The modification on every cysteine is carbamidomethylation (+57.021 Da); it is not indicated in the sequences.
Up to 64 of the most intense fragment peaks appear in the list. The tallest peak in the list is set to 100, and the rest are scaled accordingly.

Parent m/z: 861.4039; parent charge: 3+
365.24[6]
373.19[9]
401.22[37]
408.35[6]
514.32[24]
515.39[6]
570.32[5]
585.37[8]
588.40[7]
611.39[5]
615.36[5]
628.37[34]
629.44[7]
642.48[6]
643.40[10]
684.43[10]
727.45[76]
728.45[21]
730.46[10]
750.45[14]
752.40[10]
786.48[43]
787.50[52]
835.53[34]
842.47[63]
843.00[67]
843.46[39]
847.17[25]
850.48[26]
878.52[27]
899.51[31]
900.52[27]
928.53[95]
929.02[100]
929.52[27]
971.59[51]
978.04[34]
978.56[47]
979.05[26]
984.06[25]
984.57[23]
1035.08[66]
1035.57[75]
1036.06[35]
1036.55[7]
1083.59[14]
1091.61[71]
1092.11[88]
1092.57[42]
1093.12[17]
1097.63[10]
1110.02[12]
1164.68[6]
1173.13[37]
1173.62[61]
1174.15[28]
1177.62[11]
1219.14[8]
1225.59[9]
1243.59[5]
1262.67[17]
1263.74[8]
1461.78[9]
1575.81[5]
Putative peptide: (carb)-GHYLNVTAPSPEEMYERAEFAK
Probability correct: 0.35
Competing matches: n/a
Neutral mass: 2581.190 Da
Fragment ions: y3 +FAK (365.24) | y7 (850.48) | y12^2 (750.45) | y14^2 +PS (842.47) | y16^2 +TA (928.53) | y17^2 +V (978.04) | y18^2 +N (1035.08) | y19^2 +L (1091.61) | y20^2 +Y (1173.13) | b3 +(carb)-GHY (401.22) | b4 +L (514.32) | b5 +N (628.37) | b6 +V (727.45) | b8 +TA (899.51) | b10 +PS (1083.59) | b5-17 (611.39) | a3 (373.19) | b4 isotope (515.39) | b5 isotope (629.44) | b6 isotope (728.45)

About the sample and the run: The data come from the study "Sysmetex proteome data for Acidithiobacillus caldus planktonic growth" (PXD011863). Species: Acidithiobacillus caldus. Part of a biomining project studying planktonic and mineral-attached (biofilm) cells of acidophilic bacteria during chalcopyrite bioleaching, alone or in combinations and inoculation orders. This dataset holds proteomes of planktonic Acidithiobacillus caldus cells. Sample conditions: material: planktonic cells. For digestion, trypsin was used. The instrument in this experiment was LTQ Orbitrap Elite. Low-resolution MS/MS; allow 0.5 m/z on fragment masses.